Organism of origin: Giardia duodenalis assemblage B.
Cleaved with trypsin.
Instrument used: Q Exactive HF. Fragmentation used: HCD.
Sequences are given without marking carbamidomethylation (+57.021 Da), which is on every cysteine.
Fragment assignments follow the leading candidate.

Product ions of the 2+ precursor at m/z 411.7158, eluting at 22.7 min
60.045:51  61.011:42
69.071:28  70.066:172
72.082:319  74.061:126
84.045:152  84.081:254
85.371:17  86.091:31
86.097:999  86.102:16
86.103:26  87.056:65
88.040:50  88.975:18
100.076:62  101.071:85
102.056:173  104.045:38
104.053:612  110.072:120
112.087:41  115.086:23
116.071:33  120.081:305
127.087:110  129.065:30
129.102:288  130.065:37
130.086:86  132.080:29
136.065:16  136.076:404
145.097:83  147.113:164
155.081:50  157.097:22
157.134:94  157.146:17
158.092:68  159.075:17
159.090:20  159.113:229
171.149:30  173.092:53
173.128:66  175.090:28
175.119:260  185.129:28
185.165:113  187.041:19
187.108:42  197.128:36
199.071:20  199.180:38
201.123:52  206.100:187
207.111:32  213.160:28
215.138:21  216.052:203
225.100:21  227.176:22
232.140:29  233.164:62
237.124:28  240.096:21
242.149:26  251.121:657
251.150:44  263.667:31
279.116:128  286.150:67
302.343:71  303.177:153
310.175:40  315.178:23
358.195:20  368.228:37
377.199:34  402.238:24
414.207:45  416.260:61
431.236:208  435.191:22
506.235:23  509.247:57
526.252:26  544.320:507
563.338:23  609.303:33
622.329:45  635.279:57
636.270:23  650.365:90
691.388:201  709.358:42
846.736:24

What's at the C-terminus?
Arginine (R).

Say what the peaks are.
175.119 = y_1 +R, 232.140 = y_2 +G, 303.177 = y_3 +A, 416.260 = y_4 +I, 158.092 = y_1-NH3, 286.150 = y_3-NH3, 242.149 = int(IAG), 72.082 = imm. V, 86.097 = imm. L/I, 112.087 = imm. R-NH3, 120.081 = imm. F

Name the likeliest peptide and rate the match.
VCFIAGR
Confidence: 90%